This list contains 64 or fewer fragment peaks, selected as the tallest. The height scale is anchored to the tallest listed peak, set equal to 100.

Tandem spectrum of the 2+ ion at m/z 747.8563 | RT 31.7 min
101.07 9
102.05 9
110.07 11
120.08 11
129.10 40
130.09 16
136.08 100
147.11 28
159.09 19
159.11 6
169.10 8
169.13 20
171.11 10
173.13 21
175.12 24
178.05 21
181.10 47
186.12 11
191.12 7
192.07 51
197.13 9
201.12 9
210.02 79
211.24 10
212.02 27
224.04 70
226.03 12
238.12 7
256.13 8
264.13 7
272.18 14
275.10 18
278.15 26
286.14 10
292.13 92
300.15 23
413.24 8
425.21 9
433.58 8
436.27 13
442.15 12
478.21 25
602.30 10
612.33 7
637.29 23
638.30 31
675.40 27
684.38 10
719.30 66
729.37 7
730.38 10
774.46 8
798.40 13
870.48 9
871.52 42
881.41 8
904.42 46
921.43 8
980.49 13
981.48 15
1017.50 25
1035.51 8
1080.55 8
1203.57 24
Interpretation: YQWLGKPNDDMK
Conf.: firm, 99%
Chemical formula: C67H99N17O20S; Monoisotopic mass: 1493.6973 Da; Precursor mass error: +0.5 ppm; Observed mass: 1493.698 Da; Residues the ladder does not order: Y1-Q2, G5-K6, P7-D10
Identified fragments: 101.07: immonium Q | 129.10: y1-H2O | 130.09: y1-NH3 | 136.08: immonium Y | 147.11: y1 | 159.09: immonium W | 264.13: a2 | 275.10: b2-NH3 | 278.15: y2 | 292.13: b2 | 442.15: PNDD internal | 478.21: b3 | 602.30: y10++ | 719.30: y6 | 904.42: y8 | 1017.50: y9 | 1203.57: y10

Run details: Proteins were proteolysed with trypsin. Acquired on Q Exactive HF.